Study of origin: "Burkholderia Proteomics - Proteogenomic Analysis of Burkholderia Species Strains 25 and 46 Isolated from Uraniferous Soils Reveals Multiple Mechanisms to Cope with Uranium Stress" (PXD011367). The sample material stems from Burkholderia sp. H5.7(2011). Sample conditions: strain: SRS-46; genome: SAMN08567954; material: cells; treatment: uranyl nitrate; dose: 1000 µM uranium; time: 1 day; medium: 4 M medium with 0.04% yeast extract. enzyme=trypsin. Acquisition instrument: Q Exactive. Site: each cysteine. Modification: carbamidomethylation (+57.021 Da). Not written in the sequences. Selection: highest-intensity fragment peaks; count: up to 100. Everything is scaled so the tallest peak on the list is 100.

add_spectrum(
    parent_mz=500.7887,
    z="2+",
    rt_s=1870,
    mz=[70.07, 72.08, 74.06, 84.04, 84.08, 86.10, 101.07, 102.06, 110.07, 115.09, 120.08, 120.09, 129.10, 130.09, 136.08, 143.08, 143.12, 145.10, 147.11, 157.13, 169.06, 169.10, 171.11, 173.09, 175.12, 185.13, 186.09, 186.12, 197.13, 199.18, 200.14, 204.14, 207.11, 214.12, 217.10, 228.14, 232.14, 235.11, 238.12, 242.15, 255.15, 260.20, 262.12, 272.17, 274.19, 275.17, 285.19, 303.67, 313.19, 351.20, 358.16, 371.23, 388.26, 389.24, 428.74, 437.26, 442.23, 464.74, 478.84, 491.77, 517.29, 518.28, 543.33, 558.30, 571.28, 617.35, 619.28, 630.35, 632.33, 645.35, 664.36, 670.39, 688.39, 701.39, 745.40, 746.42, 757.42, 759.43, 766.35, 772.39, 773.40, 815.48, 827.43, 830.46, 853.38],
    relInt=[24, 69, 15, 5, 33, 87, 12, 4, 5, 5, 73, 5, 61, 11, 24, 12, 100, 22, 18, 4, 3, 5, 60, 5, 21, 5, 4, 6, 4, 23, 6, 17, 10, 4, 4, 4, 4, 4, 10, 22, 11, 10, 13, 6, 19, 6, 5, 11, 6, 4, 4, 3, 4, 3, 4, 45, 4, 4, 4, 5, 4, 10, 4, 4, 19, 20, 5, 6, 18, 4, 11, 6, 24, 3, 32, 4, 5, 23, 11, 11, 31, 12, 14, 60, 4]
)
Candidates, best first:
1. AVAAAVEELK 99%
PTMs: none
Molecular formula: C44H77N11O15
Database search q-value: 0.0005
Peak annotations:
147.11  y1
260.20  y2
389.24  y3
518.28  y4
617.35  y5
688.39  y6
759.43  y7
830.46  y8
171.11  b2
242.15  b3
313.19  b4
129.10  y1-H2O
130.09  y1-NH3
371.23  y3-H2O
143.12  a2
285.19  a4
115.09  int. AA-CO
143.08  int. AA
214.12  int. AAA
358.16  int. VEE
72.08  immonium V
84.04  immonium E-H2O
84.08  immonium K-NH3
86.10  immonium L/I
102.06  immonium E